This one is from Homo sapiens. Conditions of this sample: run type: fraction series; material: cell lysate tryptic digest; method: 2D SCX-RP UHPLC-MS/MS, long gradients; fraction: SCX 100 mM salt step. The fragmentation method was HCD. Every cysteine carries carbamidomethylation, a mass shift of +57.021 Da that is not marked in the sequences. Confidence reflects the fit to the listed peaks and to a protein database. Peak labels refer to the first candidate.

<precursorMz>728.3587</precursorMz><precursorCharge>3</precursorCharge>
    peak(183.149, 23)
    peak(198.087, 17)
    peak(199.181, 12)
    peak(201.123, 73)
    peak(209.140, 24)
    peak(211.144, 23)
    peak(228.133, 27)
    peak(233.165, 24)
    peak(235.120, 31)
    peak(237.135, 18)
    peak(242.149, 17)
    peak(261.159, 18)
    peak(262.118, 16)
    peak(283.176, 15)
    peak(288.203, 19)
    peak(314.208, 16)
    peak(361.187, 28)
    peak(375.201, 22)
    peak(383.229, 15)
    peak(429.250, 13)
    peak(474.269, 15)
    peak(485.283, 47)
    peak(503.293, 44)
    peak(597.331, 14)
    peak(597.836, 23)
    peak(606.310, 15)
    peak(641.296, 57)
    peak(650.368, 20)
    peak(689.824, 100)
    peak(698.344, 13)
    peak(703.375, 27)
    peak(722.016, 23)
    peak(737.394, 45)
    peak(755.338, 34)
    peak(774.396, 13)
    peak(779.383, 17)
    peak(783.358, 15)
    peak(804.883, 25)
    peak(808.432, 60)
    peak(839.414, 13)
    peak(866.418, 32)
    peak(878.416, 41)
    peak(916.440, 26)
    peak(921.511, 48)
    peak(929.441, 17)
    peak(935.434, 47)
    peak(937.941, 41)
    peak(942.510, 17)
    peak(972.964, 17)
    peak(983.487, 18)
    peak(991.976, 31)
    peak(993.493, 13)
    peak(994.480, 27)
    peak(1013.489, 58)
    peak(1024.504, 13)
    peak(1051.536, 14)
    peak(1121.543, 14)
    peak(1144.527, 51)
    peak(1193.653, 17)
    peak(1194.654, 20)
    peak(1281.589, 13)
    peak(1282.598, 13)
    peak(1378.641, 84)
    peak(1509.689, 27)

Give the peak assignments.
288.203 = y_2+ +IR; 779.383 = y_7+; 866.418 = y_8+ +S; 1013.489 = y_9+ +F; 1144.527 = y_10+ +M; 1281.589 = y_11+ +H; 641.296 = y_11++; 1378.641 = y_12+ +P; 689.824 = y_12++; 1509.689 = y_13+ +M; 755.338 = y_13++; 804.883 = y_14++ +V; 878.416 = y_15++ +F; 935.434 = y_16++ +N; 991.976 = y_17++ +L; 201.123 = b_2+ +SL; 314.208 = b_3+ +L; 228.133 = int(LN); 235.120 = int(PH); 262.118 = int(NF); 361.187 = int(NFV); 375.201 = int(LNF); 474.269 = int(LNFV); 1282.598 = y_11+ isotope

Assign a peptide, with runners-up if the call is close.
SLLNFVMPHMFSSSTSEIR
Confidence: 0.99